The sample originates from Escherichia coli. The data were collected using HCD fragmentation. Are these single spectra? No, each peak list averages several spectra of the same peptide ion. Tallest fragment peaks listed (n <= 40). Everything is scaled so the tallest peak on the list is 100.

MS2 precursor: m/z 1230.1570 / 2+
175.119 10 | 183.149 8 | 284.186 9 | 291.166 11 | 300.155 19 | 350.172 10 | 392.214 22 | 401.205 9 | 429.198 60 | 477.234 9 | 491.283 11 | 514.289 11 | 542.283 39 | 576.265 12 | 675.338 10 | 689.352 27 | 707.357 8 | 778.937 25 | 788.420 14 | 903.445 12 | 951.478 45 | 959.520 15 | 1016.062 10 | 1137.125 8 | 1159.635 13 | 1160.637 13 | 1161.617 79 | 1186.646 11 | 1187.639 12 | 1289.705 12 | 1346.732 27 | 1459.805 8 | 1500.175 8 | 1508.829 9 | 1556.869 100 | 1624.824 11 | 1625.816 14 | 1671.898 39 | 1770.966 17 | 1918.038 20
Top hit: ADLEIFVDPLGKPLPFSEVTGSK
Match probability: 0.99
PTMs: none
Calculated monoisotopic mass: 2458.2995 Da
Cleavages seen: 16 of 22
Protein: AsmA family protein YhjG (yhjG, P37645)
Residues: 182-204
Residues whose order the peaks leave open: A1-D2, P13-L14, P15-F16, S17-E18, G21-K23
Explained peaks: y3 291.166 | b3 300.155 | y4 392.214 | a4 401.205 | b4 429.198 | y5 491.283 | a5 514.289 | b5 542.283 | b6 689.352 | y7 707.357 | y15++ 778.937 | b7 788.420 | b8 903.445 | y9 951.478 | y18++ 959.520 | y19++ 1016.062 | y21++ 1137.125 | y11 1161.617 | y12 1289.705 | y13 1346.732 | y14 1459.805 | b14 1508.829 | y15 1556.869 | y16 1671.898 | y17 1770.966 | y18 1918.038